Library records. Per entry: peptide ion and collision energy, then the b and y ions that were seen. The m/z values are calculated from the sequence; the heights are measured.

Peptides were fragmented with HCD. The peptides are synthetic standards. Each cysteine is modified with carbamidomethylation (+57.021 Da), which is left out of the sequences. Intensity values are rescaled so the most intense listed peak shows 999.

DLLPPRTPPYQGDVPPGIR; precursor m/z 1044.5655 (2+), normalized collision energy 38
175.1190 230 y1
229.1183 200 b2
288.2030 20 y2
342.2024 20 b3
442.2773 70 y4
539.3300 350 y5
638.3984 999 y6
648.3408 120 y12^2+
692.4090 60 b6
793.4567 60 b7
810.4468 20 y8
873.9680 210 y16^2+
930.5099 20 y17^2+
987.0520 400 y18^2+
987.5622 290 b9
1198.6215 50 y11
1278.6841 20 b11
1295.6743 290 y12
1335.7056 130 b12
1396.7219 70 y13
1450.7325 529 b13
1549.8009 50 b14

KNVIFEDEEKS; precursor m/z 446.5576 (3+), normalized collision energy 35
106.0499 271 y1
234.1448 520 y2
243.1452 167 b2
304.1321 21 y5^2+
342.2136 645 b3
363.1874 250 y3
455.2976 999 b4
492.2300 146 y4
602.3661 354 b5
607.2570 437 y5
731.4086 21 b6
736.2996 208 y6
846.4356 21 b7
883.3680 62 y7

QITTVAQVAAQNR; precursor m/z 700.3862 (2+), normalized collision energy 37
175.1190 120 y1
242.1499 170 b2
289.1619 50 y2
343.1976 50 b3
417.2205 70 y3
488.2576 160 y4
559.2947 330 y5
658.3631 290 y6
786.4217 360 y7
857.4588 999 y8
956.5272 310 y9
1057.5748 320 y10
1158.6226 739 y11
1271.7067 20 y12

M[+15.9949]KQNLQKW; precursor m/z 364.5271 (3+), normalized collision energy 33
202.6017 34 b3^2+
205.0972 431 y1
259.6232 34 b4^2+
276.1376 396 b2
287.6710 121 y4^2+
316.1653 224 b5^2+
333.1921 999 y2
404.1962 448 b3
461.2507 431 y3
472.7693 34 y7^2+
518.2391 465 b4
574.3348 86 y4
631.3232 34 b5
688.3777 34 y5

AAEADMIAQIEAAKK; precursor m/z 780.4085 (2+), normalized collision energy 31
143.0815 320 b2
147.1128 210 y1
272.1241 490 b3
275.2078 130 y2
343.1612 140 b4
346.2449 80 y3
417.2820 230 y4
458.1881 270 b5
546.3246 230 y5
551.8181 40 y10^2+
589.2286 250 b6
609.3315 70 y11^2+
644.8501 140 y12^2+
659.4086 180 y6
702.3127 130 b7
709.3714 150 y13^2+
744.8900 60 y14^2+
773.3498 40 b8
787.4672 240 y7
858.5043 999 y8
901.4084 40 b9
971.5884 460 y9
1014.4924 30 b10
1102.6289 250 y10
1214.5721 20 b12
1217.6559 350 y11
1288.6930 240 y12
1417.7356 60 y13

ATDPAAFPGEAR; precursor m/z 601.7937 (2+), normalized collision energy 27
173.0921 50 b2
175.1190 10 y1
246.1561 60 y2
288.1190 60 b3
385.1718 30 b4
432.2201 20 y4
456.2089 60 b5
458.2378 999 y9^2+
515.7513 150 y10^2+
527.2460 120 b6
529.2729 659 y5
674.3144 100 b7
676.3413 430 y6
747.3784 340 y7
818.4155 150 y8
915.4683 350 y9
1030.4952 80 y10

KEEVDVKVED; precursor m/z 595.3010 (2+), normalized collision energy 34
134.0448 233 y1
258.1448 266 b2
263.0874 300 y2
362.1558 200 y3
387.1874 233 b3
464.2609 266 b8^2+
486.2558 233 b4
490.2508 632 y4
528.7822 233 b9^2+
531.2535 33 y9^2+
589.3192 366 y5
601.2828 632 b5
700.3512 999 b6
704.3461 200 y6
803.4146 133 y7
828.4462 433 b7
927.5146 200 b8
932.4571 200 y8
1061.4998 166 y9

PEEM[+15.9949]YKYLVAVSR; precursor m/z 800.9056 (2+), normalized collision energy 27
175.1190 180 y1
227.1026 240 b2
262.1510 170 y2
356.1452 290 b3
361.2194 110 y3
432.2565 370 y4
503.1806 300 b4
531.3250 300 y5
623.3367 240 y10^2+
644.4090 310 y6
666.2440 180 b5
670.3337 60 b11^2+
687.8579 999 y11^2+
752.3792 450 y12^2+
794.3389 210 b6
807.4723 859 y7
935.5673 460 y8
957.4022 90 b7
1070.4863 90 b8
1098.6306 310 y9
1169.5547 120 b9
1240.5918 30 b10
1245.6660 120 y10
1339.6603 40 b11
1374.7086 100 y11